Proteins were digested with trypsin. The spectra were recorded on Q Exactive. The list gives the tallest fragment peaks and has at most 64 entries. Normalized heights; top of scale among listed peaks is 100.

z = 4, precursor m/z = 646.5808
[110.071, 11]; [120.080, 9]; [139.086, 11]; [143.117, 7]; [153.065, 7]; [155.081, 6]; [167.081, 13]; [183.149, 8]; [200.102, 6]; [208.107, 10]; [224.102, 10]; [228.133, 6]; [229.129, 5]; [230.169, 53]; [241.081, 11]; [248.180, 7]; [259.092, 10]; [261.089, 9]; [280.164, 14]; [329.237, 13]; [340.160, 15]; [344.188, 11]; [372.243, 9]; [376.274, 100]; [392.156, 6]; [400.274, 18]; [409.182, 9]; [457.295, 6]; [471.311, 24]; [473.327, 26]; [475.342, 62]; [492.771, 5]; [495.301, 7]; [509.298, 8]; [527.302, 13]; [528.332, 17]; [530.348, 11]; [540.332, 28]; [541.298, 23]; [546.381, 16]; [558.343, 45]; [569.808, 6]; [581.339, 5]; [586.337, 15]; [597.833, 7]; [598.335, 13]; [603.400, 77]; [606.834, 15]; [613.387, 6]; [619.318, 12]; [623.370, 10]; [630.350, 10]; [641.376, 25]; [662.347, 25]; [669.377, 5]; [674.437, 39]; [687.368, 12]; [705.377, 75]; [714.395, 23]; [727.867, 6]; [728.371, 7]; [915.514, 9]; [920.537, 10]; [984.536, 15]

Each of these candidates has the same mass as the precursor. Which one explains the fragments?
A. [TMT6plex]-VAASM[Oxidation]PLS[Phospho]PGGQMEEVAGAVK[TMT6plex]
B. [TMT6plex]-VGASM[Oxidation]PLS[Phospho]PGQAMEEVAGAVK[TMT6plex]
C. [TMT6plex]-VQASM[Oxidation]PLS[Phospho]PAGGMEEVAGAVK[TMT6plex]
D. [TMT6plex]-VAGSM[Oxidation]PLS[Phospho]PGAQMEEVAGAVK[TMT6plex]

A fits best. The b and y ions that match come to 11 for A, 7 for B, 8 for C and 8 for D.

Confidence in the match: high
Fragment ions: int PG 155.081, int AGA 200.102, int VAG 228.133, tag ion 230.169, int EE-H2O 241.081, int EE 259.092, int ME 261.089, b1 329.237, int PGGQ 340.160, y1 376.274, b2 400.274, b3 471.311, y2 475.342, a4 530.348, b4-H2O 540.332, y3 546.381, b4 558.343, y4 603.400, b5-CH4SO 641.376, y5 674.437, b5-H2O 687.368, b5 705.377, b7 915.514, b8-H3PO4 984.536